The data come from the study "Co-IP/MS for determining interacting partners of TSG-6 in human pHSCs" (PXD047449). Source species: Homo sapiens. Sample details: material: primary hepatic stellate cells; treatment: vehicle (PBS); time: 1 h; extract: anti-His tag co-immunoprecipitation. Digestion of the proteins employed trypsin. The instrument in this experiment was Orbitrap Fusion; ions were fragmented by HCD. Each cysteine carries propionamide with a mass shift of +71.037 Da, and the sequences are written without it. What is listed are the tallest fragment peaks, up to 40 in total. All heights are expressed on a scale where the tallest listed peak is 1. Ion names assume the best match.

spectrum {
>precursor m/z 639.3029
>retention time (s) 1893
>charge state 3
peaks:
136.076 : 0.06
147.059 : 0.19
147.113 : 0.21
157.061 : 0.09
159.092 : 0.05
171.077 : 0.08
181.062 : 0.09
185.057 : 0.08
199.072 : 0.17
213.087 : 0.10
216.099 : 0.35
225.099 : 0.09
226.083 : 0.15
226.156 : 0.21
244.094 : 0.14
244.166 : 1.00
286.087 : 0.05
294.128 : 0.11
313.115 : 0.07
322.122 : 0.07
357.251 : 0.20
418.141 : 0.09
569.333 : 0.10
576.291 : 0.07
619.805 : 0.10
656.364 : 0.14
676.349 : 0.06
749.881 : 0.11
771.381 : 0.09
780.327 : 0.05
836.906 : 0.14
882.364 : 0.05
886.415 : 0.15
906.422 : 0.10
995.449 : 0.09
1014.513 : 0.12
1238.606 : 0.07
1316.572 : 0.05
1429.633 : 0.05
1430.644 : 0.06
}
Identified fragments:
147.113 → y1
244.166 → y2
357.251 → y3
569.333 → y5
656.364 → y6
886.415 → y8
1014.513 → y9
576.291 → y10^2
1238.606 → y11
619.805 → y11^2
676.349 → y12^2
749.881 → y13^2
836.906 → y14^2
244.094 → b2
418.141 → b3
780.327 → b13^2
226.156 → y2-H2O
226.083 → b2-H2O
216.099 → a2
213.087 → int. PD
225.099 → int. SH
294.128 → int. CF-CO
322.122 → int. CF
Interpretation: NECFLSHKDDSPDLPK
P(correct): 99%
PTMs: only the fixed ones
Monoisotopic mass: 1914.8782 Da
Explained intensity: 73%
Bonds covered: 12 of 15
From protein: Albumin (ALB, P02769)
Protein positions: 123-138
Species: Bos taurus
Precursor neutral mass: 1914.887 Da